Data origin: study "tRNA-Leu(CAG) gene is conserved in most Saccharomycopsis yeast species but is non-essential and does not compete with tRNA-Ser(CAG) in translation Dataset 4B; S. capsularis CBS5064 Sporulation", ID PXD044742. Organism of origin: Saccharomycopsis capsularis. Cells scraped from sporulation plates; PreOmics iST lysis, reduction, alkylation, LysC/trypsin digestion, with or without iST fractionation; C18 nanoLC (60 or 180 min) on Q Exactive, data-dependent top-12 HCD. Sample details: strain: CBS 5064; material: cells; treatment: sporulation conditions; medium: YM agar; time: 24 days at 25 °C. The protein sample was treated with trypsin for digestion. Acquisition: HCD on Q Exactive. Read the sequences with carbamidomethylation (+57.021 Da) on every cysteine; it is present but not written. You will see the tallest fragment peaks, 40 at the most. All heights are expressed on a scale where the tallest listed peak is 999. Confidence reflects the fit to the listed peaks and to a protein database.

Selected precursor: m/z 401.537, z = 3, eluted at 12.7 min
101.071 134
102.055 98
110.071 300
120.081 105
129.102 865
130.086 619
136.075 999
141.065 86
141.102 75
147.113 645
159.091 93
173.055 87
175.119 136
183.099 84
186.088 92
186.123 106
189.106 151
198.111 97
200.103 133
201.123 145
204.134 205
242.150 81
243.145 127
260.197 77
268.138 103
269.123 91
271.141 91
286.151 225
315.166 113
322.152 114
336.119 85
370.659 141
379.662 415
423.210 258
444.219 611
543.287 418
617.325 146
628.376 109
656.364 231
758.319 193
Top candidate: ERHYGDLQGK
Certainty: 99%
Not ruled out: -
PTMs: none; Formula: C51H79N17O17; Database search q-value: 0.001; Neutral mass: 1201.589 Da; Termini: one end was not made by the enzyme
Peaks accounted for: {"147.11": "y1", "204.13": "y2", "617.33": "y6", "286.15": "b2", "423.21": "b3", "322.15": "b5^2", "758.32": "b6", "379.66": "b6^2", "129.10": "y1-H2O", "130.09": "y1-NH3", "186.12": "y2-H2O", "315.17": "y3-NH3", "268.14": "b2-H2O", "269.12": "b2-NH3", "370.66": "b6-H2O^2", "102.06": "a1", "173.06": "int. GD", "186.09": "int. QG", "242.15": "int. LQ", "336.12": "int. YGD", "101.07": "imm. Q", "110.07": "imm. H", "136.08": "imm. Y"}